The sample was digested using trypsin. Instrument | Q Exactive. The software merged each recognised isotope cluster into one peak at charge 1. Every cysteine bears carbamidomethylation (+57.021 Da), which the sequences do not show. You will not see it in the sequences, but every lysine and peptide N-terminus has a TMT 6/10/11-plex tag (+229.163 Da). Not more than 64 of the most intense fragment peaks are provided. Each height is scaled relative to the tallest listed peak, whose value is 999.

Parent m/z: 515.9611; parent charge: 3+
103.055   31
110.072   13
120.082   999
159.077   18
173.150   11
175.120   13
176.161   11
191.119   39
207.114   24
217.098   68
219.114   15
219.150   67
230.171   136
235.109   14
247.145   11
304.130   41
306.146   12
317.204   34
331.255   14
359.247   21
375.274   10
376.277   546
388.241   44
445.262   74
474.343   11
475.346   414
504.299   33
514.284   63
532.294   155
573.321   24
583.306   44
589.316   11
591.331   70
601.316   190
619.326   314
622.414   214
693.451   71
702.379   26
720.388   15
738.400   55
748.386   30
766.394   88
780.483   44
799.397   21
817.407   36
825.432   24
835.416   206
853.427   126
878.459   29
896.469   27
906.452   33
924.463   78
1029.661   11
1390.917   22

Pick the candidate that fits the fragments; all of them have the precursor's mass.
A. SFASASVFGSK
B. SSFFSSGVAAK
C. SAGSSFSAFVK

Candidate C.

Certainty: confident, 99%
Peak identities: 120.082 is F immonium | 159.077 is int(SA) | 191.119 is int(AF-CO) | 207.114 is int(SF-CO) | 217.098 is int(SF-H2O) | 219.114 is int(AF) | 219.150 is int(FV-CO) | 230.171 is whole tag | 235.109 is int(SF) | 247.145 is int(FV) | 306.146 is int(FSA) | 317.204 is b1 | 359.247 is y1-NH3 | 376.277 is y1 | 388.241 is b2 | 445.262 is b3 | 475.346 is y2 | 504.299 is a4 | 514.284 is b4-H2O | 532.294 is b4 | 591.331 is a5 | 601.316 is b5-H2O | 619.326 is b5 | 622.414 is y3 | 693.451 is y4 | 738.400 is a6 | 748.386 is b6-H2O | 766.394 is b6 | 780.483 is y5 | 825.432 is a7 | 835.416 is b7-H2O | 853.427 is b7 | 896.469 is a8 | 906.452 is b8-H2O | 924.463 is b8